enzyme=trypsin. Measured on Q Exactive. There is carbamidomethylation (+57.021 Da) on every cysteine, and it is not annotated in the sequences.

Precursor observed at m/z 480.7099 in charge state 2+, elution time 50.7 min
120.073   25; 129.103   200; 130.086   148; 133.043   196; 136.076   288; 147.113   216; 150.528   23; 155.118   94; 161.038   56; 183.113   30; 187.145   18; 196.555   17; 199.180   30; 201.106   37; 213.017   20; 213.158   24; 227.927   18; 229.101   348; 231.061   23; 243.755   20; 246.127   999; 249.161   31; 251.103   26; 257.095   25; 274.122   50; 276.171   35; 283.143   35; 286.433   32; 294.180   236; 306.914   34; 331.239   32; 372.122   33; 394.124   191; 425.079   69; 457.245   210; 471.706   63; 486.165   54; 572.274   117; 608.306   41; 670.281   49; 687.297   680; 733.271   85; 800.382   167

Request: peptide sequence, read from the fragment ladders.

Precursor (2+) at m/z 480.7099: neutral mass 959.405 Da.

With water plus a proton (19.018) as the starting point, the y ladder from the C-terminus reads:
y1 147.113: +128.095 = K
y2 294.180: +147.067 = F
y3 457.245: +163.065 = Y
y4 572.274: +115.029 = D
y5 687.297: +115.023 = D
y6 800.382: +113.085 = L/I
From the final y ion to the full peptide (MH+): 160.03 = C(+57.02)

The matched peptide reads CLDDYFK and has a calculated mass of 959.406 Da. The steps do not tell L from I, so the letters chosen there are not shown by the ladders.

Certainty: 99%
Labelled peaks: 129.103: y1-H2O, 130.086: y1-NH3, 133.043: a1, 136.076: immonium Y, 147.113: y1, 231.061: int. DD, 246.127: a2, 274.122: b2, 276.171: y2-H2O, 294.180: y2, 394.124: int. DDY, 457.245: y3, 471.706: precursor-H2O²⁺, 486.165: b4-H2O, 572.274: y4, 687.297: y5, 800.382: y6